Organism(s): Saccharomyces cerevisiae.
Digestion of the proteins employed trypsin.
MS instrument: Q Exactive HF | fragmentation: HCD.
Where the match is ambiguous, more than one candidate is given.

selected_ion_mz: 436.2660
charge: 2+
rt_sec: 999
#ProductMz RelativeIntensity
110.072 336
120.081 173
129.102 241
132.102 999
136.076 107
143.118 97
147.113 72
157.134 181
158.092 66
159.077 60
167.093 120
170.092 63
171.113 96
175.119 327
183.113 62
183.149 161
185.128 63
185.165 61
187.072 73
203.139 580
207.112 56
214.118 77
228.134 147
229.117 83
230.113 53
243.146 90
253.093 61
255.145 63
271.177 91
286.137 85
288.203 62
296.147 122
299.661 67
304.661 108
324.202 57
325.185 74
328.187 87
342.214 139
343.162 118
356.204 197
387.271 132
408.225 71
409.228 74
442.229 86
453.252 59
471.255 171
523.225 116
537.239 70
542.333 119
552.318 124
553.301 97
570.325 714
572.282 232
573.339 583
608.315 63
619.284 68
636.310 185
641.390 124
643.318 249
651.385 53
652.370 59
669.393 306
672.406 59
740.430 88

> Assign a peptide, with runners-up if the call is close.
KNVEVVAL
Confidence: very strong, 99%

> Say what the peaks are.
132.102: y1 | 203.139: y2 | 243.146: b2 | 342.214: b3 | 471.255: b4 | 570.325: b5 | 669.393: b6 | 740.430: b7 | 185.128: y2-H2O | 324.202: b3-H2O | 325.185: b3-NH3 | 552.318: b5-H2O | 553.301: b5-NH3 | 651.385: b6-H2O | 652.370: b6-NH3 | 542.333: a5 | 328.187: internal VEV | 343.162: internal NVE | 442.229: internal NVEV